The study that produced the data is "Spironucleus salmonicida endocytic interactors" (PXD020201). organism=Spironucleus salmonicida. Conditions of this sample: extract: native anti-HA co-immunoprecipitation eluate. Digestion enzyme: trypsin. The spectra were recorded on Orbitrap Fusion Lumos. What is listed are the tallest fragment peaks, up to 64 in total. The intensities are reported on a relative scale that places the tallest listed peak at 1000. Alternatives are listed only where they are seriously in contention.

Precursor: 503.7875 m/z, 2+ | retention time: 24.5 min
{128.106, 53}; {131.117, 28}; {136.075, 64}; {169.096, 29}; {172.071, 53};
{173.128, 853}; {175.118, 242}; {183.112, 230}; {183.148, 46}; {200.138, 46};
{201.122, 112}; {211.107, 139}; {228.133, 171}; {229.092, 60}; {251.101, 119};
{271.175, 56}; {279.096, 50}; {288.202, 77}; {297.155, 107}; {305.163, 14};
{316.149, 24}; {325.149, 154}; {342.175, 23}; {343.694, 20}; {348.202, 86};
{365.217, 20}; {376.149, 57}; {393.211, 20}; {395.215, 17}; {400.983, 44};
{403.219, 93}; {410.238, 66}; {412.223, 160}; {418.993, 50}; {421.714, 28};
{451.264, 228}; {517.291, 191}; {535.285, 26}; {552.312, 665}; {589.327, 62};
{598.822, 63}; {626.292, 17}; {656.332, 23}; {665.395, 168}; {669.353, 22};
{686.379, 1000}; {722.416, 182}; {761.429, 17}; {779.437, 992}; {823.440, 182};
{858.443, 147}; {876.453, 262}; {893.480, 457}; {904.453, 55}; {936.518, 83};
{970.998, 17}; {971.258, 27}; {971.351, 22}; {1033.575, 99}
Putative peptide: LNGGLTYLR
Match confidence: high
Other possibilities: none found
PTMs: none
Chemical formula: C45H75N13O13
Protein: glutamine--tRNA ligase (SS50377_18464, V6LCI5)
Protein positions: 228-236
Species: Spironucleus salmonicida
Measured neutral mass: 1005.560 Da
Marked peaks:
136.075 immonium Y
172.071 internal NG
175.118 y1
200.138 a2
211.107 b2-NH3
228.133 b2
229.092 internal NGG
271.175 y2-NH3
288.202 y2
325.149 b4-NH3
342.175 b4
451.264 y3
535.285 y4-NH3
552.312 y4
665.395 y5
722.416 y6
761.429 y7-H2O
779.437 y7
876.453 y8-NH3
893.480 y8